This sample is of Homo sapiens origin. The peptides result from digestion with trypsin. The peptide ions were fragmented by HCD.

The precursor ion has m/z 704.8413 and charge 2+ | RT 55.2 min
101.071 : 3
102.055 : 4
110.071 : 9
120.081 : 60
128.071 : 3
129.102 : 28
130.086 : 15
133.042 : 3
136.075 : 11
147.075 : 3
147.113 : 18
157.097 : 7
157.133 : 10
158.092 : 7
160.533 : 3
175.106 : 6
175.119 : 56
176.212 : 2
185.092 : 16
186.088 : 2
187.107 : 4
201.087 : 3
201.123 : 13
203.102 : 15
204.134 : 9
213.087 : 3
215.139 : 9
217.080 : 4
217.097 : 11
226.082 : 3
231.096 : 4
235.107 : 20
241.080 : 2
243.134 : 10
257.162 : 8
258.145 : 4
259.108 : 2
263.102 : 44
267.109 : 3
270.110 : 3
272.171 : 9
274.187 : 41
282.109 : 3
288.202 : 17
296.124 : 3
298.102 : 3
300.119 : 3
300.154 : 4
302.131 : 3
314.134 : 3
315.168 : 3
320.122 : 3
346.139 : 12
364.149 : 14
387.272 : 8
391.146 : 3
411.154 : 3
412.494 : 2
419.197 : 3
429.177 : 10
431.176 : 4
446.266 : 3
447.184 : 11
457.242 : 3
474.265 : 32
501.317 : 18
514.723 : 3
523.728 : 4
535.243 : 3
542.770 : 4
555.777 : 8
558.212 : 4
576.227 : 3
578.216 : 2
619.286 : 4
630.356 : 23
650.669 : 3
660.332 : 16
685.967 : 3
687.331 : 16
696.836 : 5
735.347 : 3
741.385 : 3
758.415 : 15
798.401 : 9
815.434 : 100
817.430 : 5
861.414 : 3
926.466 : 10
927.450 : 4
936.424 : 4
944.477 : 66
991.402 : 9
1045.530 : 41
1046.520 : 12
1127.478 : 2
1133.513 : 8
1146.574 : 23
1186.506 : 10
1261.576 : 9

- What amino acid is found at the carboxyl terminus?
  That is arginine (R).

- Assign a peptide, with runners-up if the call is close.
  FDTTEGQENVIR
ID confidence: confident, 99%
Alternatives: none

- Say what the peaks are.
  immonium Q = 101.071 | immonium E = 102.055 | immonium F = 120.081 | y1-NH3 = 158.092 | int TT-CO = 175.106 | y1 = 175.119 | int TT-H2O = 185.092 | int GQ = 186.088 | int TT = 203.102 | int TE-H2O = 213.087 | int DT = 217.080 | int TE = 231.096 | a2 = 235.107 | b2 = 263.102 | y2 = 288.202 | b3-H2O = 346.139 | b3 = 364.149 | y3 = 387.272 | b4-H2O = 447.184 | y4 = 501.317 | b5-H2O = 576.227 | y5 = 630.356 | y6-NH3 = 741.385 | y6 = 758.415 | y7-NH3 = 798.401 | y7 = 815.434 | y8-H2O = 926.466 | y8-NH3 = 927.450 | y8 = 944.477 | y9 = 1045.530 | y10 = 1146.574

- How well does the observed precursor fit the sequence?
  +3.6 ppm, based on a calculated m/z of 704.8388.

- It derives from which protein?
  Leucine-rich repeat transmembrane protein CCDC168 (CCDC168, Q8NDH2), residues 5085 to 5096.